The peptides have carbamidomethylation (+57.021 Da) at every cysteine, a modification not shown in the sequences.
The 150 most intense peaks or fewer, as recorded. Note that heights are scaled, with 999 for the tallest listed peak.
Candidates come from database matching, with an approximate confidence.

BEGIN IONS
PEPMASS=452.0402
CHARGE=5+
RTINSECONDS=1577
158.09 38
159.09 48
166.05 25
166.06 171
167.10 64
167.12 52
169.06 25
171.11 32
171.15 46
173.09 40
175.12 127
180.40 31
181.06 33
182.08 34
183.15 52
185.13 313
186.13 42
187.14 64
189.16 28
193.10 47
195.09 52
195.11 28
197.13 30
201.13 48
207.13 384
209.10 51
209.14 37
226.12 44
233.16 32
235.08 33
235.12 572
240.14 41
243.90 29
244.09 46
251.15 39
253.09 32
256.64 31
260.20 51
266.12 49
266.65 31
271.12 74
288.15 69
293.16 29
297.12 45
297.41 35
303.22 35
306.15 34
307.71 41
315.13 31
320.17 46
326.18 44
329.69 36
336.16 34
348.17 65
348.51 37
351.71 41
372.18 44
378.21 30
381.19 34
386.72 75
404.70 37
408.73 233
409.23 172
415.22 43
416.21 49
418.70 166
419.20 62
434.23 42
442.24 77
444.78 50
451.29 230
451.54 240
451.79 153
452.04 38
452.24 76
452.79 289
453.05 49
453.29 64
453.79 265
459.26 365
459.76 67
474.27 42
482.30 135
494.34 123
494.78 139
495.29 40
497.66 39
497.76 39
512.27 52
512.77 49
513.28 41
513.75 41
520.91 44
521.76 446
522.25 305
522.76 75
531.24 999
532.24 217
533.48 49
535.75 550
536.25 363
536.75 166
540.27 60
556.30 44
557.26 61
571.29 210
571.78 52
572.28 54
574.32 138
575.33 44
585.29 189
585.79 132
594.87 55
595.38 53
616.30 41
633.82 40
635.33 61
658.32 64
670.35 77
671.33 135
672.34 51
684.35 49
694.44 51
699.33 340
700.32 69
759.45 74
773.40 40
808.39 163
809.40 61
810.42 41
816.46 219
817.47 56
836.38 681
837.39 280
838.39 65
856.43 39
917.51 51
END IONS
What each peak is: 260.20 y2 +LK, 574.32 y5 +ENA, 351.71 y6^2+ +K, 759.45 y7 +G, 816.46 y8 +G, 408.73 y8^2+, 917.51 y9 +T, 459.26 y9^2+, 494.78 y10^2+ +A, 474.27 y14^3+, 288.15 b2 +MR, 416.21 b3 +Q, 531.24 b4 +D, 266.12 b4^2+, 699.33 b6 +PA, 836.38 b7 +H, 418.70 b7^2+, 535.75 b9^2+ +PH, 585.29 b10^2+ +V, 670.35 b12^2+ +VA, 556.30 y5-H2O, 271.12 b2-NH3, 671.33 a6, 808.39 a7, 452.04 prec^5+, 171.11 internal-VA, 173.09 internal-AT, 185.13 internal-AL, 186.13 internal-GK, 207.13 internal-HP-CO, 209.10 internal-AH, 235.12 internal-HP, 244.09 internal-QD, 297.12 internal-ENA-H2O, 306.15 internal-PAH, 315.13 internal-ENA, 372.18 internal-HPH, 540.27 internal-PAHPH, 409.23 y8^2+ M+1, 419.20 b7^2+ M+1, 452.24 prec^5+ M+1, 459.76 y9^2+ M+1, 532.24 b4 M+1, 536.25 b9^2+ M+1, 536.75 b9^2+ M+2, 585.79 b10^2+ M+1, 672.34 a6 M+1, 809.40 a7 M+1, 817.47 y8 M+1, 837.39 b7 M+1, 838.39 b7 M+2
Top candidate: MRQDPAHPHVVATGGKENALK [99%]
Modifications: none
Theoretical neutral mass: 2255.1593 Da
Share of listed intensity explained: 59%
Cleavages seen: 14 of 20
Protein match: WD repeat-containing protein 74 (WDR74, Q6RFH5)
Location: 136-156
Organism: Homo sapiens
Residues the ladder does not order: M1-R2, P5-A6, P8-H9, E17-A19, L20-K21

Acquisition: The sample analysed here came from Homo sapiens. The study compares the global phosphoproteomes of two patient-matched colon cancer cell lines, SW480 (primary tumour) and SW620 (lymph node metastasis), to find constitutive signalling changes linked to metastasis. Three replicate samples (A, B, C) were fractionated and enriched for phosphopeptides by IMAC or TiO2, with non-enriched peptide runs also acquired. Sample details: material: cultured colon cancer cells; method: Q Exactive LC-MS/MS. Proteolysis: trypsin. Acquired with HCD fragmentation.